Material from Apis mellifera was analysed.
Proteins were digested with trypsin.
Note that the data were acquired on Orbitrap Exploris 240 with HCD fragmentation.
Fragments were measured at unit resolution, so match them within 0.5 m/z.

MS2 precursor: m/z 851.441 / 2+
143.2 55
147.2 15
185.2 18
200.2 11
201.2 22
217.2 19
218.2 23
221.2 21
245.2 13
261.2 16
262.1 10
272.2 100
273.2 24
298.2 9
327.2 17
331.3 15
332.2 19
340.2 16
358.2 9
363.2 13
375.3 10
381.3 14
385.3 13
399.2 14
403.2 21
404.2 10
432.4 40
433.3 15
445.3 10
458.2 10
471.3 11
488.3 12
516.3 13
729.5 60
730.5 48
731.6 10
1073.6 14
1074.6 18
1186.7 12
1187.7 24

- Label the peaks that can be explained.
    143.2 b2
  147.2 y1
  200.2 y2-18
  201.2 y2-17
  218.2 y2
  272.2 b3
  331.3 y3
  375.3 a4
  385.3 b4-18
  403.2 b4
  432.4 y4
  433.3 y4 13C
  488.3 a5
  516.3 b5
  729.5 y7
  1073.6 y10
  1186.7 y11

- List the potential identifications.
  #1 AAEMLLDNDPSITLAK (secure)

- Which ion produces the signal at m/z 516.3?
  The peak at m/z 516.3 belongs to b5, i.e. the first 5 residues (AAEML), charge 1+.

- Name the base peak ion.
  mz=272.2; ion=b3; description=the first 3 residues (AAE), charge 1+